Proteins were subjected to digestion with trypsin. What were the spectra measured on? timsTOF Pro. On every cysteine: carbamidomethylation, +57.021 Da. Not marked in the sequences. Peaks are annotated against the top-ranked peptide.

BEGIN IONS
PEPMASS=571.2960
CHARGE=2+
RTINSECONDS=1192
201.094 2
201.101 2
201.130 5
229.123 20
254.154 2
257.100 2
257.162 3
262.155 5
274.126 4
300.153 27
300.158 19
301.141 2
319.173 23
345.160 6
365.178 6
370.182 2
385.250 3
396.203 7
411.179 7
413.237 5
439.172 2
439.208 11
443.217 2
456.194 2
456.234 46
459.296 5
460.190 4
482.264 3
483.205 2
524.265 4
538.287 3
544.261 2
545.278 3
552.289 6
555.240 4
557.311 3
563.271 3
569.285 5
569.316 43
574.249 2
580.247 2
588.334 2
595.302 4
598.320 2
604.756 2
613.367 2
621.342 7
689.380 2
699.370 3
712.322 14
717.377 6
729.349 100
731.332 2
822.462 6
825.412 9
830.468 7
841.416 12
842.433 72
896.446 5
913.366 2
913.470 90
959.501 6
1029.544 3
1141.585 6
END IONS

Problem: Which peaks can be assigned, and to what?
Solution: 262.155 [y2] | 319.173 [y3] | 456.234 [y4] | 569.316 [y5] | 729.349 [y6] | 365.178 [y6++] | 842.433 [y7] | 913.470 [y8] | 300.158 [b3] | 413.237 [b4] | 439.208 [y4-NH3] | 552.289 [y5-NH3] | 712.322 [y6-NH3] | 825.412 [y7-NH3] | 896.446 [y8-NH3] | 1141.585 [parent] | 345.160 [int ALC] | 411.179 [int CIH] | 524.265 [int LCIH]

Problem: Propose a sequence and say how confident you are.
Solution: DLALCIHGSR (0.99)

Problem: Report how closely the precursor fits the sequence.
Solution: The calculated value is m/z 571.2928, and the resulting error is +5.7 ppm.

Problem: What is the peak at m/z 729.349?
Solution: m/z 729.349 is y6: the last 6 residues (CIHGSR), charge 1+.